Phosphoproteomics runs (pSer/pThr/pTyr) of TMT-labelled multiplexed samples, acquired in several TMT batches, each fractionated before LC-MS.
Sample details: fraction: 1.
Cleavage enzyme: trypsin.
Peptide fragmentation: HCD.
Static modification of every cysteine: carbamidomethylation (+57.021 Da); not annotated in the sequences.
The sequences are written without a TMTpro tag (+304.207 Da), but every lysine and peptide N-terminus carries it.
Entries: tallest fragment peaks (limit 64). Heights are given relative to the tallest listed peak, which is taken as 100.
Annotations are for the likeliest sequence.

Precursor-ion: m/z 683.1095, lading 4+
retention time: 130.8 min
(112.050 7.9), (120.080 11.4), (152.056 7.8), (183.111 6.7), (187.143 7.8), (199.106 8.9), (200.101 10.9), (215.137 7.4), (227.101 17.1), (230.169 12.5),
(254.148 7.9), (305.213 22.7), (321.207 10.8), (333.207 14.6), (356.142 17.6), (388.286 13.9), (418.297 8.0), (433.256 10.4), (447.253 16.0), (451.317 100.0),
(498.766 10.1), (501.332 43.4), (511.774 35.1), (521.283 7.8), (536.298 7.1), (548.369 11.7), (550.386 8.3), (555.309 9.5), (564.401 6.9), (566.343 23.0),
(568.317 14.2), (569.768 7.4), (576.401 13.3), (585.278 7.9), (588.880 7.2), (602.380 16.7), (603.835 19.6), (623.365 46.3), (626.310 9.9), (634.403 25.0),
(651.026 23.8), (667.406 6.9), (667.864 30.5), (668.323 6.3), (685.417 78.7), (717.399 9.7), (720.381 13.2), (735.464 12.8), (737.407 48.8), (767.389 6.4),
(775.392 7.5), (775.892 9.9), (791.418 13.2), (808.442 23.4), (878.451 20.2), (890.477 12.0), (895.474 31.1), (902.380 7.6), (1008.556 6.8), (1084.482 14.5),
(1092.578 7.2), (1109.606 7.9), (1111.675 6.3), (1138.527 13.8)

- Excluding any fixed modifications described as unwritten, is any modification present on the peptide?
  Yes, specifically phosphorylation on T4.

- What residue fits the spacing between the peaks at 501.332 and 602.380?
  For a gap of 101.048, the match is threonine (T), with residue mass 101.048.

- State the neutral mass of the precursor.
  2728.409 Da, obtained as 4 × (m/z − 1.00728).

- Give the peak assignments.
  451.317 y1, 566.343 y2, 623.365 y3, 737.407 y4, 808.442 y5, 895.474 y6, 1008.556 y7, 1109.606 y8, 555.309 y8++, 501.332 b2, 602.380 b3, 1138.527 b7, 720.381 y4-NH3, 791.418 y5-NH3, 878.451 y6-NH3, 1092.578 y8-NH3, 685.417 b4-H3PO4, 187.143 int(TI-CO), 199.106 int(PE-CO), 200.101 int(AQ), 215.137 int(TI), 227.101 int(PE), 356.142 int(PEE), 668.323 int(PEEIAQ), 305.213 whole tag

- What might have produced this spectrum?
  PVTT(+79.97)PEEIAQVATISANGDK [confident]